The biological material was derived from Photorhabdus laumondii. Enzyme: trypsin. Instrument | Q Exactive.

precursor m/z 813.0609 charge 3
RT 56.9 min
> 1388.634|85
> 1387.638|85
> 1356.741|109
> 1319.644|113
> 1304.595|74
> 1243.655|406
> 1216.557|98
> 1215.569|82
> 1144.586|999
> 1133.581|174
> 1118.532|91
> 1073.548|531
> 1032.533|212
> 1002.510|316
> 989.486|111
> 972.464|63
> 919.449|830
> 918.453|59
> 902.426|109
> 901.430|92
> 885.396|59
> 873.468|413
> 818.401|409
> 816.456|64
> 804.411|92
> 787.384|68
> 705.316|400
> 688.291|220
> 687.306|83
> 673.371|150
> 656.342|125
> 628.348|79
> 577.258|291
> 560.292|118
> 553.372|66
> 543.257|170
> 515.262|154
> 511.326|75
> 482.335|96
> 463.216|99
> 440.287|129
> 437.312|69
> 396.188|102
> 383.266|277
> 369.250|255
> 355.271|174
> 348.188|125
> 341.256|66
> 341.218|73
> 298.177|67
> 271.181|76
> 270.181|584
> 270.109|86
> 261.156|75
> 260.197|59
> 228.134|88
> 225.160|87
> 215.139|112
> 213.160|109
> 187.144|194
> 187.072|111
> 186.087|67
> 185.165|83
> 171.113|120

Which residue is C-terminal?
K, that is, lysine.

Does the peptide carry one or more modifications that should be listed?
No.

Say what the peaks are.
171.113 b2; 186.087 int(AN); 187.072 int(EG); 187.144 int(TL-28); 215.139 int(TL); 228.134 b3; 261.156 y2; 348.188 y3; 396.188 b5-17; 463.216 y4; 543.257 b6-17; 577.258 y5; 656.342 b7-17; 673.371 b7; 687.306 y6-18; 688.291 y6-17; 705.316 y6; 787.384 b8-17; 804.411 b8; 818.401 y7; 901.430 b9-17; 902.426 y8-17; 918.453 b9; 919.449 y8; 972.464 b10-17; 989.486 b10; 1032.533 y9; 1118.532 b11; 1133.581 y10; 1304.595 b13; 1319.644 y12; 1387.638 b14-18; 1388.634 b14-18 iso1

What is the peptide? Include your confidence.
LGGANFIMNAEGETLTLQNDSNK
Confidence: 99%
Competing matches: nothing close
Apparently also in the isolation window: IGVLVAAEGANEELIK/2 at m/z 813.46, with 260.197 y2; 270.181 b3; 383.266 b4; 482.335 b5; 553.372 b6; 816.456 y7; 873.468 y8; 1002.510 y9; 1073.548 y10; 1144.586 y11; 1243.655 y12; 1356.741 y13